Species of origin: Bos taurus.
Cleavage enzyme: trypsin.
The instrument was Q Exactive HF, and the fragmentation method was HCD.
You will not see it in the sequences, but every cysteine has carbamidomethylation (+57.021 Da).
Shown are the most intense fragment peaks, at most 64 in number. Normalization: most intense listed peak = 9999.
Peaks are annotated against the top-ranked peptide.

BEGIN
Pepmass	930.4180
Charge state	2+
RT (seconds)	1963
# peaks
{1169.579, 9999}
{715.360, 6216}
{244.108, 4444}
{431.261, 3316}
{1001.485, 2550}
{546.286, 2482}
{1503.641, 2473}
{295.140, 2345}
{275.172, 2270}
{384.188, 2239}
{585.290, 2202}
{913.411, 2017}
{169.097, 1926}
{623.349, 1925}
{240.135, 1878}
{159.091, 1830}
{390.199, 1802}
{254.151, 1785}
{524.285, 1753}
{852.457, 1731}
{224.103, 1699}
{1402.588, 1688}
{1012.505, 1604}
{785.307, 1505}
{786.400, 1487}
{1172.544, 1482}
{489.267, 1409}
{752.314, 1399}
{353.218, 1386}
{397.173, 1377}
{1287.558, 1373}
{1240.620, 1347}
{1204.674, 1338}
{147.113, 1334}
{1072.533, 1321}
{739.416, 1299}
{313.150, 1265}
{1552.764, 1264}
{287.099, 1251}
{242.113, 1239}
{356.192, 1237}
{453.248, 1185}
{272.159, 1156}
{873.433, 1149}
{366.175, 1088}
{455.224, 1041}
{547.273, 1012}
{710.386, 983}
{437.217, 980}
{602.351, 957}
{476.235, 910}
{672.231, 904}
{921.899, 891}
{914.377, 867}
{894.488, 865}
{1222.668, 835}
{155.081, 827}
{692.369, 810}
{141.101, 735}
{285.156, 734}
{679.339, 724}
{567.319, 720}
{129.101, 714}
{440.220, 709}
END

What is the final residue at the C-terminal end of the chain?
Lysine, K.

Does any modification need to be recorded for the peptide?
No, nothing to report.

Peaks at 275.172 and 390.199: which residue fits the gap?
The two peaks differ by 115.027; this matches aspartate (D), residue mass 115.027.

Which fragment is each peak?
147.113 → y1
275.172 → y3
390.199 → y4
489.267 → y5
602.351 → y6
739.416 → y7
1012.505 → y10
1172.544 → y11
1287.558 → y12
1402.588 → y13
1503.641 → y14
244.108 → b2
129.101 → y1-H2O
921.899 → precursor-NH3(2+)
254.151 → int. GIT-H2O
272.159 → int. GIT
159.091 → imm W

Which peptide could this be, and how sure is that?
WGITDDCGSEHLVDGAK
Assignment confidence: high

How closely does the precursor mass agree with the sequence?
The mass error is +3.2 ppm, as the calculated m/z is 930.4151.